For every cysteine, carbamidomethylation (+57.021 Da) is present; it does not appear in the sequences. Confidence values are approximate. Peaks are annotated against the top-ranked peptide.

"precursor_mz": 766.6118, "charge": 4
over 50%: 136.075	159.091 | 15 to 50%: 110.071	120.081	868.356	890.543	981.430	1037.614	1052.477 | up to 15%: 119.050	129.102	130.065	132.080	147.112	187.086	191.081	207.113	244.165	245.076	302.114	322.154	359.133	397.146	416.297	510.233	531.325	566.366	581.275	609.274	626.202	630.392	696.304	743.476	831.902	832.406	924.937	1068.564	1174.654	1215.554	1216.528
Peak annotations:
| m/z | ion |
|---|---|
| 147.112 | y1 |
| 416.297 | y3 |
| 531.325 | y4 |
| 630.392 | y5 |
| 743.476 | y6 |
| 890.543 | y7 |
| 1037.614 | y8 |
| 1174.654 | y9 |
| 831.902 | y13^2 |
| 924.937 | y14^2 |
| 359.133 | b3 |
| 609.274 | b5 |
| 696.304 | b6 |
| 868.356 | b8 |
| 981.430 | b9 |
| 1052.477 | b10 |
| 1215.554 | b11 |
| 129.102 | y1-H2O |
| 245.076 | internal-DE |
| 302.114 | internal-WD |
| 397.146 | internal-HSGD |
| 110.071 | Imm-H |
| 120.081 | Imm-F |
| 136.075 | Imm-Y |
| 159.091 | Imm-W |
| 832.406 | y13^2 M+1 |
Possible peptides:
1. DGWLHSGDIAYWDEDEHFFIVDRLK	0.50
2. DGWLHSGDLAYWDEDEHFFIVDRLK	0.50
Mass alone cannot separate the I and L versions.
Precursor neutral mass: 3062.418 Da

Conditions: Cleaved with trypsin. The spectra come from Q Exactive, and fragmentation was by HCD.